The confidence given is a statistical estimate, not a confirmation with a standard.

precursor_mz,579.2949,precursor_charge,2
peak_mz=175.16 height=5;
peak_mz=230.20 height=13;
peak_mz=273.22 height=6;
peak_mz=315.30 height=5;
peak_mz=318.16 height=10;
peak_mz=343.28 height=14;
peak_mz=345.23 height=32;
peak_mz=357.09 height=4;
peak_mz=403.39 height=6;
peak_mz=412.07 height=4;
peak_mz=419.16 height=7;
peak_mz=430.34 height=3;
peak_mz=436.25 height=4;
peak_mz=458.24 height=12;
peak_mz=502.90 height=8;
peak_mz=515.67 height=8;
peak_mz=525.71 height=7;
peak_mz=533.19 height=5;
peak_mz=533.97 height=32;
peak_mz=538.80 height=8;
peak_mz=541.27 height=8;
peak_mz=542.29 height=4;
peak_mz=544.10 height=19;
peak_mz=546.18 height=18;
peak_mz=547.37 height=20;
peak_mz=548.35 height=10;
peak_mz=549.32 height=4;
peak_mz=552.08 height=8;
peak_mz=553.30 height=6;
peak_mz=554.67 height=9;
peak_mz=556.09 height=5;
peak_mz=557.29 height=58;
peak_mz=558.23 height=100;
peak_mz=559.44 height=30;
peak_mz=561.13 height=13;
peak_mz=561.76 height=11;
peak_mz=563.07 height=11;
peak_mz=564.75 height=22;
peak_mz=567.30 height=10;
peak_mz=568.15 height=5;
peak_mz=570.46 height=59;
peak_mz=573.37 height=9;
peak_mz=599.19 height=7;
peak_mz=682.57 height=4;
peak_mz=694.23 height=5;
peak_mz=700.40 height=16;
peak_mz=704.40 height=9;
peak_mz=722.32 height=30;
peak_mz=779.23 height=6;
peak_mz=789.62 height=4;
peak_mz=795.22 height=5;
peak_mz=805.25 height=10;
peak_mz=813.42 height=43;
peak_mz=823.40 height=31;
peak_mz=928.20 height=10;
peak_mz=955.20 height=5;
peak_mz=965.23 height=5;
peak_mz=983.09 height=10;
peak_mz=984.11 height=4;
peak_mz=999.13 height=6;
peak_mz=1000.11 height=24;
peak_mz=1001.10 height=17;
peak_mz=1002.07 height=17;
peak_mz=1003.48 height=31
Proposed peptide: [+229.1629]-DLTYTC[+57.0215]R
Posterior probability: 99%
Mods: a TMT 6/10/11-plex tag on the N-terminus and carbamidomethylation on C6; Calculated monoisotopic mass: 1156.5749 Da; Cleavages seen: 6 of 6; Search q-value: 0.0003; Protein match: Retinoic acid receptor RXR-alpha (RXRA, P19793); Taxon: Homo sapiens; Neutral mass: 1156.575 Da; Residues whose order the peaks leave open: none
Ions assigned:
570.46  precursor-H2O^2
813.42  y6
345.23  b1
823.40  b5
722.32  b4
700.40  y5
458.24  b2
318.16  y2-NH3
704.40  b4-H2O
541.27  b3-H2O
599.19  y4
419.16  y3-NH3
175.16  y1
436.25  y3
542.29  b3-H2O iso1
430.34  a2

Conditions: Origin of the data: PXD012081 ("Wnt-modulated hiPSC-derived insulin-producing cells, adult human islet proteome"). The sample derives from Homo sapiens. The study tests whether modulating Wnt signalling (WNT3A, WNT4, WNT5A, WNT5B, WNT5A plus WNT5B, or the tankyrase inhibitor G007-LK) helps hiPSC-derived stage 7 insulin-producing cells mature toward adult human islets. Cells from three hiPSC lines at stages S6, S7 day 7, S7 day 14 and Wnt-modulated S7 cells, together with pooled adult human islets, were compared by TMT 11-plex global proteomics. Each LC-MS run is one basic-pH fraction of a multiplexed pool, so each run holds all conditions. Sample conditions: run type: fraction series; material: hiPSC-derived pancreatic endocrine cells and adult pancreatic islets (mixed in TMT pool); extract: basic pH reversed-phase peptide fraction. The enzyme used for digestion was trypsin. The spectra come from Orbitrap Fusion, and fragmentation was by CID. Fragment m/z values are accurate only to about 0.5.